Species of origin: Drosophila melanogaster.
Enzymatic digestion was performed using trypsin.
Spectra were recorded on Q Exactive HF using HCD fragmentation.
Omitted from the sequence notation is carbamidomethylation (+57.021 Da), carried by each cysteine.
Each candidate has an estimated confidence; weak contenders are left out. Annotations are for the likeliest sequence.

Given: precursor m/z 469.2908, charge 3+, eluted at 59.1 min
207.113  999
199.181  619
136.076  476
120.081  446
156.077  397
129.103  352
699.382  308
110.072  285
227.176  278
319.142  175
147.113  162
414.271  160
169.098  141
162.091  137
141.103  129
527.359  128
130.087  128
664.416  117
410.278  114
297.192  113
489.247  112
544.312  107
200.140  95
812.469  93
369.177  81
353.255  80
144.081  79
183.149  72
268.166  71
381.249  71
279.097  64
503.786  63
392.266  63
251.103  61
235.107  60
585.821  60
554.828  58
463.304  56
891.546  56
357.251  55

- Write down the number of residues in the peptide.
  13 residues.

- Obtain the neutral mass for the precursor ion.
  Neutral mass: 1404.851 Da; formula: (m/z − 1.00728) × 3.

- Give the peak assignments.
  y1 156.077, y2 319.142, y4 489.247, y6 699.382, y7 812.469, y10^2+ 554.828, b2 227.176, a2 199.181, int. PLG 268.166, int. PAK 297.192, int. LPLG 381.249, int. PAKL 410.278, int. PLGLY 544.312, imm H 110.072, imm Y 136.076

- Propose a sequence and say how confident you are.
  - LLAPAKLPLGLYH 99%
Further peaks fit a co-eluting peptide: SFYDNLHLGPLK, 3+, precursor 468.58. Ions: y1 147.113, b2 235.107, y3 357.251, y4 414.271, y5 527.359, y6 664.416, y8 891.546